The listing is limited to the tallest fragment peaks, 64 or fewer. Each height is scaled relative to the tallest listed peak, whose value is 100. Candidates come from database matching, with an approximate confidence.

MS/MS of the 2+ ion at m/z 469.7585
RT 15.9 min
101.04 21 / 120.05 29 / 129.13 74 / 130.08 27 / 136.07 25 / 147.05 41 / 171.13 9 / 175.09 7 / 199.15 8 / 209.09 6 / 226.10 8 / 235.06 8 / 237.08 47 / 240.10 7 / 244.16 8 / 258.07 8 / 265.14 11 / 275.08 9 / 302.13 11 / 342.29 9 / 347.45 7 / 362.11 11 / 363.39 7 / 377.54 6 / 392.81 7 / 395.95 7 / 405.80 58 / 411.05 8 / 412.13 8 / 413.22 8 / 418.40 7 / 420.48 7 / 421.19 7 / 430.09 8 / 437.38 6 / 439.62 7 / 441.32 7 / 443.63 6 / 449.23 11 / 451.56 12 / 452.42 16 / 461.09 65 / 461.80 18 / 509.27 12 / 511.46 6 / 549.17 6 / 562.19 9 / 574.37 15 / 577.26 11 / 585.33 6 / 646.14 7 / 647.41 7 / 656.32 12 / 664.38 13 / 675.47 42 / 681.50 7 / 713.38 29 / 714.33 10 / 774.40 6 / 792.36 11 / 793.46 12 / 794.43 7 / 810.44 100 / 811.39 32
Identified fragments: y1+ at 147.05, y2+ at 275.08, y3+ at 362.11, y4+ at 509.27, y5+ at 656.32, y6+ at 713.38, y7+ at 810.44, y7++ at 405.80, b2+ at 226.10, b4+ at 430.09, b5+ at 577.26, b6+ at 664.38, b7+ at 792.36, y1-H2O+ at 129.13, y2-NH3+ at 258.07, b2-NH3+ at 209.09, b3-H2O+ at 265.14, b4-H2O+ at 412.13, b4-NH3+ at 413.22, b6-NH3+ at 647.41, b7-H2O+ at 774.40, a1+ at 101.04, parent-H2O++ at 461.09, imm(F) at 120.05, y6+ 13C at 714.33, y7+ 13C at 811.39
Sequence: KPGFFSQK - almost certain, 99%
Monoisotopic mass: 937.5022 Da
Precursor error: +0.3 ppm
Share of listed intensity explained: 59%
Bonds covered: 7 of 7
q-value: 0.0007
Measured neutral mass: 937.502 Da
Order not fixed by the main ion series: none

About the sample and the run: Digestion: trypsin. The mass spectrometer used was LTQ Orbitrap Elite, with HCD as the fragmentation method. Expect fragment mass errors of up to 0.5 m/z.